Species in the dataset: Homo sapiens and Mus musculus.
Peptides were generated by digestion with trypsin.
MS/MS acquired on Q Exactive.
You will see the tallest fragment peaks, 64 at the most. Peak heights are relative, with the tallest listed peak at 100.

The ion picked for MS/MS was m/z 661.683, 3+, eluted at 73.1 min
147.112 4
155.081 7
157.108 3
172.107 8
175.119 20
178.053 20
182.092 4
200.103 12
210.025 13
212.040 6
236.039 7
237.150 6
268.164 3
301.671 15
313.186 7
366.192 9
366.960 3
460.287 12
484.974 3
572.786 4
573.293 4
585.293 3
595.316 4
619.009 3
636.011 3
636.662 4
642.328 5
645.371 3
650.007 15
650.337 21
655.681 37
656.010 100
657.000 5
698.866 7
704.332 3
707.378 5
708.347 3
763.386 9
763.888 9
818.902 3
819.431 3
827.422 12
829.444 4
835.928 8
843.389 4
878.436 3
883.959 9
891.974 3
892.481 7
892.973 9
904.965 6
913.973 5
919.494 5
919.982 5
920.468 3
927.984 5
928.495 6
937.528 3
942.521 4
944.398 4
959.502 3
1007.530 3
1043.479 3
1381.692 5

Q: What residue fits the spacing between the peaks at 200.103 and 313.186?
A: The residue matching the gap of 113.083 is leucine or isoleucine (L/I), residue mass 113.084.

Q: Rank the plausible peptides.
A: QAIQELRANVEEERAAR
Confidence: firm

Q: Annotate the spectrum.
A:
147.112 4 ?
155.081 7 ?
157.108 3 y1-H2O
172.107 8 a2
175.119 20 y1
178.053 20 ?
182.092 4 b2-H2O
200.103 12 b2
210.025 13 ?
212.040 6 ?
236.039 7 ?
237.150 6 y4^2+
268.164 3 ?
301.671 15 y5^2+
313.186 7 b3
366.192 9 y6^2+
366.960 3 ?
460.287 12 ?
484.974 3 ?
572.786 4 y10^2+
573.293 4 y10^2+ M+1
585.293 3 ?
595.316 4 y15^3+
619.009 3 ?
636.011 3 ?
636.662 4 ?
642.328 5 y11-NH3^2+
645.371 3 ?
650.007 15 ?
650.337 21 ?
655.681 37 parent-H2O^3+
656.010 100 parent-NH3^3+
657.000 5 ?
698.866 7 y12-NH3^2+
704.332 3 ?
707.378 5 y12^2+
708.347 3 ?
763.386 9 y13-NH3^2+
763.888 9 y13-NH3^2+ M+1
818.902 3 ?
819.431 3 ?
827.422 12 y14-NH3^2+
829.444 4 ?
835.928 8 y14^2+
843.389 4 y7-NH3
878.436 3 ?
883.959 9 y15-NH3^2+
891.974 3 ?
892.481 7 y15^2+
892.973 9 ?
904.965 6 b16^2+
913.973 5 ?
919.494 5 ?
919.982 5 ?
920.468 3 ?
927.984 5 y16^2+
928.495 6 ?
937.528 3 ?
942.521 4 ?
944.398 4 ?
959.502 3 ?
1007.530 3 b9-NH3
1043.479 3 ?
1381.692 5 b12